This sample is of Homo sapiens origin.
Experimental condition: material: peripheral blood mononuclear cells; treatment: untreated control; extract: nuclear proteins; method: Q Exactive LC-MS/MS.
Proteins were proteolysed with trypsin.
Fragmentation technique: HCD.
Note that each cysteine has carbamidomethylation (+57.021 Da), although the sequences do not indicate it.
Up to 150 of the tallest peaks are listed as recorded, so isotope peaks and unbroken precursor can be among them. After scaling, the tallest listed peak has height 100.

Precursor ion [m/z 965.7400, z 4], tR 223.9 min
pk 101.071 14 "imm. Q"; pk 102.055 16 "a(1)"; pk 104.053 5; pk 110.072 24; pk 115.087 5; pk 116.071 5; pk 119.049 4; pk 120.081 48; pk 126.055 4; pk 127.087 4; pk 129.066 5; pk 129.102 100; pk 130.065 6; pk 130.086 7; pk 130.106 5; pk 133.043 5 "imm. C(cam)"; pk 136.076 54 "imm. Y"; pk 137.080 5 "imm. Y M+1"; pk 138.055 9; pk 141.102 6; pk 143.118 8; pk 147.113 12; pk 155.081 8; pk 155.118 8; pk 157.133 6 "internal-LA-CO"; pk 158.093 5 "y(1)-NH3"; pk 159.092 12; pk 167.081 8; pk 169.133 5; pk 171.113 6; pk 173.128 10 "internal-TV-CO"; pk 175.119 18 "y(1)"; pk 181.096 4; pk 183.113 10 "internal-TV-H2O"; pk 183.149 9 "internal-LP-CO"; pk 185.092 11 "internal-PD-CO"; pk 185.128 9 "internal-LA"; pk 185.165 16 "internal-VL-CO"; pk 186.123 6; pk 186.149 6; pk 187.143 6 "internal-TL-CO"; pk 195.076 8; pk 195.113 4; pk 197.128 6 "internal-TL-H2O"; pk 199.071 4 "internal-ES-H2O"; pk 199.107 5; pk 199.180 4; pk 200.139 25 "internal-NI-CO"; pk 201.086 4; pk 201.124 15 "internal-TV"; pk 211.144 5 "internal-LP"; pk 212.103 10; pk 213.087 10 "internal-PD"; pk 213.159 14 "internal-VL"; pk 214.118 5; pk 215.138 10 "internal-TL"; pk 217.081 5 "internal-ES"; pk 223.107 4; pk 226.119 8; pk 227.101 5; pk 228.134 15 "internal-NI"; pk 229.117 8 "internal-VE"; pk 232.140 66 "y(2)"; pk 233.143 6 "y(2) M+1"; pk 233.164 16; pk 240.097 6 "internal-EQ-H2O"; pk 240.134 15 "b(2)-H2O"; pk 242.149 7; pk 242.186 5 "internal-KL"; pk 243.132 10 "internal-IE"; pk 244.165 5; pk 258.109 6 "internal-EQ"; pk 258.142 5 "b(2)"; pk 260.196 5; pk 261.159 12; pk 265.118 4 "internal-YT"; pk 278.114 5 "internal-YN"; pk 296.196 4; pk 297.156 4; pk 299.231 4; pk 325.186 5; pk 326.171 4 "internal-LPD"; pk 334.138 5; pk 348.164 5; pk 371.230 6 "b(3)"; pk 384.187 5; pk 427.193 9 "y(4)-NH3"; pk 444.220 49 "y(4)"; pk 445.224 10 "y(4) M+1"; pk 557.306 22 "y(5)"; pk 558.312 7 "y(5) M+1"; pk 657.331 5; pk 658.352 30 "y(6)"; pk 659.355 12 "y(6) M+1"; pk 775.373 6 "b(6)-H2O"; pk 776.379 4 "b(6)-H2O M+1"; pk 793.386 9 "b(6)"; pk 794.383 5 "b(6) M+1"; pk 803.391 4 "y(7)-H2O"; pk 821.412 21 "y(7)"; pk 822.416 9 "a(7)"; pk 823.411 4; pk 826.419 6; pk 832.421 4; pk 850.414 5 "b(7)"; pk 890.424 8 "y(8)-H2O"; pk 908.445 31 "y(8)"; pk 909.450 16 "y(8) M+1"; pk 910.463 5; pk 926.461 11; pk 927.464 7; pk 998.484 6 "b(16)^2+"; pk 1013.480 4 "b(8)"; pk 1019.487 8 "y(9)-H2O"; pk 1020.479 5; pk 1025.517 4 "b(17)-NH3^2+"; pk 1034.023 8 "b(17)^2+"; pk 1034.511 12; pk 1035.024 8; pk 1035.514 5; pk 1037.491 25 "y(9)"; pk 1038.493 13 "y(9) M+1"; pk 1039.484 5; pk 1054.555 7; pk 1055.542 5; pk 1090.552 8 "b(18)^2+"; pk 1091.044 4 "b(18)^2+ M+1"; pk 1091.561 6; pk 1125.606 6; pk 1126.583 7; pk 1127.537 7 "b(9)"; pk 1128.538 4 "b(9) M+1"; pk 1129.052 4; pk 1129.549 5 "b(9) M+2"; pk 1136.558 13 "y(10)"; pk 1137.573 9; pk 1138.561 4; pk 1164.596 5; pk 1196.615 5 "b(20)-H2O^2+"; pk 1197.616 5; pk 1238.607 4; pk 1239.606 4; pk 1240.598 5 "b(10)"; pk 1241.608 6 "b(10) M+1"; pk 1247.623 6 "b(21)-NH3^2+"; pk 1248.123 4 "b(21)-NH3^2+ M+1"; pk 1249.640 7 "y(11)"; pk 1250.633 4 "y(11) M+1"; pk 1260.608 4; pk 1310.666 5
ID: EKLCYVGYNIEQEQKLALETTVLVESYTLPDGR with an M+1 precursor 0.35; EKLCYVGYNIEQ(+0.98)EQKLALETTVLVESYTLPDGR 0.30; EKLCYVGYNIEQEQ(+0.98)KLALETTVLVESYTLPDGR 0.25
Precursor neutral mass: 3858.931 Da (M+1 peak)